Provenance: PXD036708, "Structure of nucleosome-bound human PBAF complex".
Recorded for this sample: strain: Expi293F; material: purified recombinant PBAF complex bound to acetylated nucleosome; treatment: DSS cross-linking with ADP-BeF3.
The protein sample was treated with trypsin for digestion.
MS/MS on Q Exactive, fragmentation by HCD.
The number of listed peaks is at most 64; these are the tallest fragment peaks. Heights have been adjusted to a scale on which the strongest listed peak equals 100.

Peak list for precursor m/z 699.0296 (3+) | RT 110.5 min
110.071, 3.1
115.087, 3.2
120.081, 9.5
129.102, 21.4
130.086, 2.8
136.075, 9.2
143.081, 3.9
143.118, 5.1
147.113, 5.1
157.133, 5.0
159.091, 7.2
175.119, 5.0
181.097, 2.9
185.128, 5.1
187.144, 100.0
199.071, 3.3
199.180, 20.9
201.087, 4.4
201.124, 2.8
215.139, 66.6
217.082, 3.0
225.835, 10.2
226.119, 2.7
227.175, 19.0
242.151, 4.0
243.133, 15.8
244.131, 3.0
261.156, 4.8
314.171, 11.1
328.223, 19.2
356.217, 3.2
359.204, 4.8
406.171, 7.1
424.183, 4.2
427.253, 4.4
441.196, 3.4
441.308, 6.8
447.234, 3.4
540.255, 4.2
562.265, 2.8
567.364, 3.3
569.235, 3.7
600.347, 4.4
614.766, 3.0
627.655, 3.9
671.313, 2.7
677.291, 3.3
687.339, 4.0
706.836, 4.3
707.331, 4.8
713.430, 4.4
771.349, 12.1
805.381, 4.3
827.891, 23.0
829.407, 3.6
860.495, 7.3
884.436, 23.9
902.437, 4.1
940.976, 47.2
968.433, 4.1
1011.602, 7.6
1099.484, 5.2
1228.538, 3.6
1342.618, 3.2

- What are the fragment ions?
  147.11 -> y1 +K; 261.16 -> y2 +N; 447.23 -> y3 +W; 562.27 -> y4 +D; 677.29 -> y5 +D; 805.38 -> y6 +K; 968.43 -> y7 +Y; 1099.48 -> y8 +M; 1228.54 -> y9 +E; 614.77 -> y9++; 671.31 -> y10++ +L; 706.84 -> y11++ +A; 771.35 -> y12++ +E; 827.89 -> y13++ +L; 884.44 -> y14++ +L; 940.98 -> y15++ +L; 627.66 -> y15+++; 215.14 -> b2 +TL; 328.22 -> b3 +L; 441.31 -> b4 +L; 129.10 -> y1-H2O; 130.09 -> y1-NH3; 244.13 -> y2-NH3; 187.14 -> a2; 157.13 -> internal-AL-CO; 185.13 -> internal-AL; 199.18 -> internal-LL-CO; 201.09 -> internal-EA; 227.18 -> internal-LL; 243.13 -> internal-LE; 314.17 -> internal-LEA; 356.22 -> internal-LLE; 427.25 -> internal-LLEA; 136.08 -> imm(Y); 159.09 -> imm(W)

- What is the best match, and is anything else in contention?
  TLLLLEALEMYKDDWNK - 99%